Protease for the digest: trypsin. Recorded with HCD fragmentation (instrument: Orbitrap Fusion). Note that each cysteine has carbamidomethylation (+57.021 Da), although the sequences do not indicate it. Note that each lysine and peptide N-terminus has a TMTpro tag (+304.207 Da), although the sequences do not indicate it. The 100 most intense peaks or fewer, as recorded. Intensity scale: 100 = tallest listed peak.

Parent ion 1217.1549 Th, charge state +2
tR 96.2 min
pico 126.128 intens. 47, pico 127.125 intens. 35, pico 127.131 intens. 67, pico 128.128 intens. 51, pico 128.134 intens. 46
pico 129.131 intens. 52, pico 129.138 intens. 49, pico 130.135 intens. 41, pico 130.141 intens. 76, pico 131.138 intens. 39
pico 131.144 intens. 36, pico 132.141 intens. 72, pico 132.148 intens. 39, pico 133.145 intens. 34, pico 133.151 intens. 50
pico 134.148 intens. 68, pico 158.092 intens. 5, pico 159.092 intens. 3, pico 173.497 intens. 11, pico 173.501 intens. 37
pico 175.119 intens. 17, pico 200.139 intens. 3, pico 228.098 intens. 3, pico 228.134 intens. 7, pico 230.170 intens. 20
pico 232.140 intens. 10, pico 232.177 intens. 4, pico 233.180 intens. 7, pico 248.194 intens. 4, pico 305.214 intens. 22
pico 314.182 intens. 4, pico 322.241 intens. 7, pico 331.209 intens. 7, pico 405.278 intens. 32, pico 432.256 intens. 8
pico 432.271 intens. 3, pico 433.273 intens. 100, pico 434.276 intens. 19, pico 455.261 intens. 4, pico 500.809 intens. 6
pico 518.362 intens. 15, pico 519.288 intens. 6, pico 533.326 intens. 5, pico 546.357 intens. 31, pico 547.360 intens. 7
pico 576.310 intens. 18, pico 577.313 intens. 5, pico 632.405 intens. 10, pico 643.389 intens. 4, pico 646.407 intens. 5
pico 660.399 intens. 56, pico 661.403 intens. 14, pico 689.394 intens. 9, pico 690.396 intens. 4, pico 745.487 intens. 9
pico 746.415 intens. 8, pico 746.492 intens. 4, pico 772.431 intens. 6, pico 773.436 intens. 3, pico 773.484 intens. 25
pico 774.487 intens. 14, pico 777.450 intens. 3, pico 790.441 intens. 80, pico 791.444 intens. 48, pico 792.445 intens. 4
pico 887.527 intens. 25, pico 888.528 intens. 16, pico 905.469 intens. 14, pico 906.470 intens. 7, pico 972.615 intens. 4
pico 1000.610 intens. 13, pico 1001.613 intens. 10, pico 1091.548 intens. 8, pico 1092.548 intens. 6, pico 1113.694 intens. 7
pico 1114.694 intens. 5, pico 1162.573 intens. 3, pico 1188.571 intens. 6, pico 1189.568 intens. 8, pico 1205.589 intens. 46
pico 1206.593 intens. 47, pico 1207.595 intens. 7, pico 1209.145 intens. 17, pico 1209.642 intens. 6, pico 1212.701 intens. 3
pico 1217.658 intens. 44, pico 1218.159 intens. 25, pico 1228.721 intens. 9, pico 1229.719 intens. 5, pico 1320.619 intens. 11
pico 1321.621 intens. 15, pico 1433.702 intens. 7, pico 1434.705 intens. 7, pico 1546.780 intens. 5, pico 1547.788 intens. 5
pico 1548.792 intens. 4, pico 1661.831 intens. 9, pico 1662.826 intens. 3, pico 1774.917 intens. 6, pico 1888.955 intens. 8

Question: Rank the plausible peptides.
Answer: {"QLNLNLLDNWDTLGSTVGR": "secure, 99%"}

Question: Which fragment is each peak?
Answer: b1 at 433.273; y8 at 790.441; tag reporter at 130.141; tag reporter at 132.141; tag reporter at 134.148; tag reporter at 127.131; b3 at 660.399; tag reporter at 129.131; tag reporter at 128.128; tag reporter at 133.151; tag reporter at 129.138; y8 13C at 791.444; tag reporter at 126.128; y11 13C at 1206.593; tag reporter at 128.134; y11 at 1205.589; tag reporter at 130.135; tag reporter at 131.138; tag reporter at 132.148; tag reporter at 131.144; tag reporter at 127.125; tag reporter at 133.145; a1 at 405.278; b2 at 546.357; b5 at 887.527; b4 at 773.484; intact tag at 305.214; b1 13C at 434.276; y6 at 576.310; y1 at 175.119; b5 13C at 888.528; a2 at 518.362; y12 13C at 1321.621; b4 13C at 774.487; y9 at 905.469; b3 13C at 661.403; b6 at 1000.610; y12 at 1320.619; b6 13C at 1001.613; y2 at 232.140; a3 at 632.405; a4 at 745.487; b8 at 1228.721; y7 at 689.394; y10 at 1091.548; y4 at 432.256; y11-NH3 13C at 1189.568; b2 13C at 547.360; b7 at 1113.694; y3 at 331.209; y13 at 1433.702; internal LN at 228.134; y11 13C2 at 1207.595; y13 13C at 1434.705; y9 13C at 906.470; y8-H2O at 772.431; y5 at 519.288; y10 13C at 1092.548; y11-NH3 at 1188.571; y14 13C at 1547.788; y1-NH3 at 158.092; y6 13C at 577.313; b8 13C at 1229.719; y14 at 1546.780; b7 13C at 1114.694; internal LNLN at 455.261; a4 13C at 746.492; y7 13C at 690.396; y14 13C2 at 1548.792; y8 13C2 at 792.445; a6 at 972.615; y3-NH3 at 314.182; W immonium at 159.092; y8-H2O 13C at 773.436; internal LN-CO at 200.139

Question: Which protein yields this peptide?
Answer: Apolipoprotein A-I (Apoa1, P04639), residues 64 to 82.

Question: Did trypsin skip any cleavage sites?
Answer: Zero.

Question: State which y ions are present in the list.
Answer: y1, y2, y3, y4, y5, y6, y7, y8, y9, y10, y11, y12, y13 and y14.